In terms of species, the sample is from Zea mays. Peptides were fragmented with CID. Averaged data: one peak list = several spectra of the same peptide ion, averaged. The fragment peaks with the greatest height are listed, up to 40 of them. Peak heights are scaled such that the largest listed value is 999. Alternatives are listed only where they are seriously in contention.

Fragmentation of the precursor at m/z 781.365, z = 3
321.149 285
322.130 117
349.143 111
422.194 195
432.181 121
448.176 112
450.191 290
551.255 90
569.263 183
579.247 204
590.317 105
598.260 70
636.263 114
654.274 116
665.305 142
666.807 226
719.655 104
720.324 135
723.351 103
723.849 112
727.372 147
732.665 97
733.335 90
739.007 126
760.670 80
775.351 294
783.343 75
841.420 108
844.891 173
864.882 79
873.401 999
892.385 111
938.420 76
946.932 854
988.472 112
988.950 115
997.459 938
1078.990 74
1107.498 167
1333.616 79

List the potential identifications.
GAGYTFGQDISEQFNHTNSLR
Probability correct: 99%

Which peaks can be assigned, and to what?
873.40 [y15++], 997.46 [y17++], 946.93 [y16++], 775.35 [precursor-H2O+++], 450.19 [b5], 321.15 [a4], 666.81 [y11++], 579.25 [b6-H2O], 422.19 [a5], 844.89 [y14++], 1107.50 [y19++], 727.37 [y6], 432.18 [b5-H2O], 322.13 [int(GYT)], 654.27 [b7], 988.95 [y17-NH3++], 636.26 [b7-H2O], 448.18 [int(FGQD)], 723.85 [y12++ isotope], 988.47 [y8], 349.14 [b4], 841.42 [y7], 590.32 [y5], 719.66 [y18+++], 723.35 [y12++], 864.88 [y15-NH3++], 938.42 [y16-NH3++], 1078.99 [y18++]